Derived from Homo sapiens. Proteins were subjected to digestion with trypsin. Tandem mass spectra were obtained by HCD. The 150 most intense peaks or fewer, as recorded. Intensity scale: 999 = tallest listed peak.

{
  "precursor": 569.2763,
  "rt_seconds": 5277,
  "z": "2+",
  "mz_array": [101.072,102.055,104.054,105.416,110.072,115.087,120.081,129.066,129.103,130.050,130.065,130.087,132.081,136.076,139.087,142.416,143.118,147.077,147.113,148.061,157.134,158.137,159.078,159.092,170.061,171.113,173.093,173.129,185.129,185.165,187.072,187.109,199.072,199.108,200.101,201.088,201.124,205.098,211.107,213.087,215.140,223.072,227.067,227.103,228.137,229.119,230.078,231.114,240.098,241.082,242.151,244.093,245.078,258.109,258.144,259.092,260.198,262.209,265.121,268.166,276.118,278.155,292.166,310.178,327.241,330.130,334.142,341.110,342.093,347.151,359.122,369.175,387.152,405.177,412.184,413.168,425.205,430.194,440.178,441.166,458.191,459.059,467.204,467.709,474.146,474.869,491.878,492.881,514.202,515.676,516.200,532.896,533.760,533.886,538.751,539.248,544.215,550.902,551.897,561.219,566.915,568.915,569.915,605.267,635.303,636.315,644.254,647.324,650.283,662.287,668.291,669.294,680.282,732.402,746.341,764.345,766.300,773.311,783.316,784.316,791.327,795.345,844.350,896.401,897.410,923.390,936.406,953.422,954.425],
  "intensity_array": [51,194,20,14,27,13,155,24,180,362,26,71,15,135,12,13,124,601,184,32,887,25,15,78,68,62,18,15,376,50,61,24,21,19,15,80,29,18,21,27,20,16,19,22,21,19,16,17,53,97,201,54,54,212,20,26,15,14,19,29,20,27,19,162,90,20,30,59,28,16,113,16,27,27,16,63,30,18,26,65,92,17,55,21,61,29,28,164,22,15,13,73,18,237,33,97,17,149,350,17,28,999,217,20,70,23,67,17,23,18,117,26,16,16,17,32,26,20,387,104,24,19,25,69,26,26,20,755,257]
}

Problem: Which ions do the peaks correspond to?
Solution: 102.06 immonium E | 129.10 y1-H2O | 130.09 y1-NH3 | 136.08 immonium Y | 147.11 y1 | 157.13 a2 | 158.14 a2 M+1 | 185.13 b2 | 242.15 b3 | 292.17 y2-H2O | 310.18 y2 | 341.11 int(N[Deamidated]EN-H2O) | 359.12 int(N[Deamidated]EN) | 425.21 y3 | 474.15 int(N[Deamidated]END) | 533.76 y9^2 | 539.25 y4 | 650.28 y5-H2O | 668.29 y5 | 669.29 y5 M+1 | 783.32 y6 | 784.32 y6 M+1 | 896.40 y7 | 897.41 y7 M+1 | 936.41 y8-NH3 | 953.42 y8 | 954.43 y8 M+1

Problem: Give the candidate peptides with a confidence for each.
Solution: ALGLN[Deamidated]ENDYK
Chance of being right: 99%

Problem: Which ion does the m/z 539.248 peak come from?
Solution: m/z 539.248 is due to y4, that is, the last 4 residues (NDYK), charge 1+.